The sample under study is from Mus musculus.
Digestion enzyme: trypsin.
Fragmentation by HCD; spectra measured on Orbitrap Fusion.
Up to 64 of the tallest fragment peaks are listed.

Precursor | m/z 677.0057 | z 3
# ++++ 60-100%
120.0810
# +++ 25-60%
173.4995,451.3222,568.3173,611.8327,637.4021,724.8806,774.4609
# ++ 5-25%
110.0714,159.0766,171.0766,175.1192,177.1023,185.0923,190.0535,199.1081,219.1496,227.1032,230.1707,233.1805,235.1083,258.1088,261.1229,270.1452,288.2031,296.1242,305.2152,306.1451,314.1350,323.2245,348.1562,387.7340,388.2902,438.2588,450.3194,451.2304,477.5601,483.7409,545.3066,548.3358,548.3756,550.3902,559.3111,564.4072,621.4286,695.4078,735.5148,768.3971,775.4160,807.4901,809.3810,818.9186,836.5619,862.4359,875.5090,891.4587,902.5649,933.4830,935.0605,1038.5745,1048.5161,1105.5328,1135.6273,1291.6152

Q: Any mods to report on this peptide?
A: Yes, the peptide carries a TMTpro tag on K15.

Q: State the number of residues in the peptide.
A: 15 residues in total.

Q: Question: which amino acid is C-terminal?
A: Lysine (K).

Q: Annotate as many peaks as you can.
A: 451.3222 [y1 +K[TMTpro]]; 637.4021 [y2 +W]; 774.4609 [y3 +H]; 387.7340 [y3++]; 875.5090 [y4 +T]; 438.2588 [y4++]; 1038.5745 [y5 +Y]; 1135.6273 [y6 +P]; 568.3173 [y6++]; 611.8327 [y7++ +S]; 724.8806 [y9++ +PE]; 768.3971 [y10++ +S]; 818.9186 [y11++ +T]; 862.4359 [y12++ +S]; 159.0766 [b2 +TG]; 306.1451 [b3 +F]; 559.3111 [y6-H2O++]; 185.0923 [int. SP]; 199.1081 [int. PE-CO]; 227.1032 [int. PE]; 235.1083 [int. FS]; 261.1229 [int. PY]; 296.1242 [int. SPE-H2O]; 314.1350 [int. SPE]; 348.1562 [int. SPY]; 110.0714 [immonium H]; 120.0810 [immonium F]; 305.2152 [tag ion]

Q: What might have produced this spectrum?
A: TGFSTSPESPYTHWK[TMTpro] (99%)